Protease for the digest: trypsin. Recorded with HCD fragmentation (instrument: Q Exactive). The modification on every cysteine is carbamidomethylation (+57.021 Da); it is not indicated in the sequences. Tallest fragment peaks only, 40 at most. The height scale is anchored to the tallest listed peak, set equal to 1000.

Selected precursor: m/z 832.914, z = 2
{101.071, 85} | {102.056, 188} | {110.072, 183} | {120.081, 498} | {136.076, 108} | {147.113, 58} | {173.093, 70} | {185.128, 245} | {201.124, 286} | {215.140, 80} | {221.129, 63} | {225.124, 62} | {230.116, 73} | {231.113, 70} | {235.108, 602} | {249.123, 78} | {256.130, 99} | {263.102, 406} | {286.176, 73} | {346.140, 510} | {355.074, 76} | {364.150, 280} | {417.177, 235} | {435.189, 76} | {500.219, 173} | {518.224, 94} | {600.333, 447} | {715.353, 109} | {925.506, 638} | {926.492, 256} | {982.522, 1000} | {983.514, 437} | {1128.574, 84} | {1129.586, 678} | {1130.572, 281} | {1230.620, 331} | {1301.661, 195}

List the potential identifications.
DFTATFGPLDSLNTR[Label:13C(6)15N(4)]
Est. probability: 0.99

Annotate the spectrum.
120.08 is immonium F, 173.09 is internal-TA, 185.13 is y1+, 201.12 is internal-SL, 221.13 is internal-FT-CO, 231.11 is internal-FT-H2O, 235.11 is a2+, 249.12 is internal-FT, 263.10 is b2+, 286.18 is y2+, 346.14 is b3-H2O+, 364.15 is b3+, 417.18 is b4-H2O+, 435.19 is b4+, 518.22 is b5-H2O+, 600.33 is y5+, 715.35 is y6+, 925.51 is y8+, 982.52 is y9+, 1129.59 is y10+, 1230.62 is y11+, 1301.66 is y12+

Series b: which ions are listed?
b2, b3 and b4.